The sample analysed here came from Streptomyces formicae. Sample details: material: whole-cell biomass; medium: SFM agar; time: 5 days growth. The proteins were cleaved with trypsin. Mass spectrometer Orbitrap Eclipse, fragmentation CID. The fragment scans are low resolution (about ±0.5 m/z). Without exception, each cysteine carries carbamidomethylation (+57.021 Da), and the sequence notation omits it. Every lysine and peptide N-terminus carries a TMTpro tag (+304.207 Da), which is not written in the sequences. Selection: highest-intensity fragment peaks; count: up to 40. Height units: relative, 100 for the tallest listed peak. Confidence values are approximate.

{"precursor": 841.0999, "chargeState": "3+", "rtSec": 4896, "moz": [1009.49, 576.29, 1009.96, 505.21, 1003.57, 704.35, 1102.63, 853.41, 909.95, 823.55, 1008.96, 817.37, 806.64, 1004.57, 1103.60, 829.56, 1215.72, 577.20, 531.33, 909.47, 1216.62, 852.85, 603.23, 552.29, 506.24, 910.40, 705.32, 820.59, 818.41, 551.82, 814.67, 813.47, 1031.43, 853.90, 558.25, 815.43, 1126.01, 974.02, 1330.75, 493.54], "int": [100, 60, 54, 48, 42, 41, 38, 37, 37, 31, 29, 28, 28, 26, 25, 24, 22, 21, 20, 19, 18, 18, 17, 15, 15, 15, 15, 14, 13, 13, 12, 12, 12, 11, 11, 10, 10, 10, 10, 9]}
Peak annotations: y5 at 505.21, y5 M+1 at 506.24, b8^2 at 551.82, y6-H2O at 558.25, y6 at 576.29, y6 M+1 at 577.20, y7 at 704.35, y7 M+1 at 705.32, y8 at 817.37, y8 M+1 at 818.41, b13^2 at 853.41, b14^2 at 909.95, b7 at 1003.57, b7 M+1 at 1004.57, b16^2 at 1009.49, y10 at 1031.43, b8 at 1102.63, b8 M+1 at 1103.60, b9 at 1215.72, b9 M+1 at 1216.62, b10 at 1330.75
Interpretation: ALGENTIVLDCDVLQADGGTR (90%)
PTMs: only the fixed ones | Elemental formula: C99[13C]7H178N28[15N]2O38S | Theoretical neutral mass: 2520.2815 Da | Mass error: -1.4 ppm | Explained intensity: 64% | Protein's organism: Streptomyces formicae | Neutral mass: 2520.278 Da | Order not fixed by the main ion series: A1-I7, D12-V13, D17-R21